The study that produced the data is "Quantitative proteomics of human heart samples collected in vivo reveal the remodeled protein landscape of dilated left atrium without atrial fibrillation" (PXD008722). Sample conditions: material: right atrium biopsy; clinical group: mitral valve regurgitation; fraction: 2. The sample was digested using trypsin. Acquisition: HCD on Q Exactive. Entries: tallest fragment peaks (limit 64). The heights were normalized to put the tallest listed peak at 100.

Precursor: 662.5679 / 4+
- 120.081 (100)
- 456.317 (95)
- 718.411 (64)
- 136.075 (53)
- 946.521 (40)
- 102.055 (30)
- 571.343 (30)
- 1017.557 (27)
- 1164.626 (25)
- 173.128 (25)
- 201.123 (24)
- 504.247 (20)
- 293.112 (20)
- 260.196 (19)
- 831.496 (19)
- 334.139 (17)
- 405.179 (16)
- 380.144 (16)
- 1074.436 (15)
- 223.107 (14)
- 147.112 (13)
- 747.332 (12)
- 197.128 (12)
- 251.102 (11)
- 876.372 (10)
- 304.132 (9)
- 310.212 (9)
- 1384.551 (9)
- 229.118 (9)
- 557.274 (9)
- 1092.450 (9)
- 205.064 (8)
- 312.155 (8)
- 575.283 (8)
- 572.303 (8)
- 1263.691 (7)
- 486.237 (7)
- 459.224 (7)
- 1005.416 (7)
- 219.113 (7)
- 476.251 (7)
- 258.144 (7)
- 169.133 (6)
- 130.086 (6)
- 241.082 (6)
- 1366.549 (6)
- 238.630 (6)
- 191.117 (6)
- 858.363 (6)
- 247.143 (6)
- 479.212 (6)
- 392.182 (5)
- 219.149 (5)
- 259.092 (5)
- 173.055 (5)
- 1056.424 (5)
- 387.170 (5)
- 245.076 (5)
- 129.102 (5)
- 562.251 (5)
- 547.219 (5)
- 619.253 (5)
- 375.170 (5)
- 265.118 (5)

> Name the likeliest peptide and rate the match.
TVGM(ox)VAGDEESYEVFADLFDPVIK
Estimated confidence: almost certain, 99%

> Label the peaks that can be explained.
y1 147.112 | y2 260.196 | y4 456.317 | y5 571.343 | y6 718.411 | y7 831.496 | y8 946.521 | y9 1017.557 | y10 1164.626 | y11 1263.691 | b2 201.123 | b3 258.144 | b4 405.179 | b5 504.247 | b6 575.283 | b8 747.332 | b9 876.372 | b10 1005.416 | b11 1092.450 | b13 1384.551 | y1-H2O 129.102 | y1-NH3 130.086 | b4-H2O 387.170 | b5-H2O 486.237 | b6-H2O 557.274 | b9-H2O 858.363 | b11-H2O 1074.436 | b13-H2O 1366.549 | a2 173.128 | a5 476.251 | internal PV-CO 169.133 | internal GD 173.055 | internal FA-CO 191.117 | internal PV 197.128 | internal GM(ox) 205.064 | internal FA 219.113 | internal VF-CO 219.149 | internal SY-CO 223.107 | internal EV 229.118 | internal EE-H2O 241.082 | internal DE 245.076 | internal VF 247.143 | internal SY 251.102 | internal EE 259.092 | internal YE-CO 265.118 | internal YE 293.112 | internal VGM(ox) 304.132 | internal PVI 310.212 | internal DPV 312.155 | internal FAD 334.139 | internal GM(ox)VA 375.170 | internal ESY 380.144 | internal YEV 392.182 | internal FDPV 459.224 | internal SYEV 479.212 | imm E 102.055 | imm F 120.081 | imm Y 136.075

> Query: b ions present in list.
b2, b3, b4, b5, b6, b8, b9, b10, b11 and b13.

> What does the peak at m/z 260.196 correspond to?
The identity of the m/z 260.196 peak is y2: the last 2 residues (IK), charge 1+.

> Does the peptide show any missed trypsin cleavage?
No missed cleavages.

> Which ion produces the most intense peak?
Peak m/z 120.081 -> imm F: the immonium ion of phenylalanine.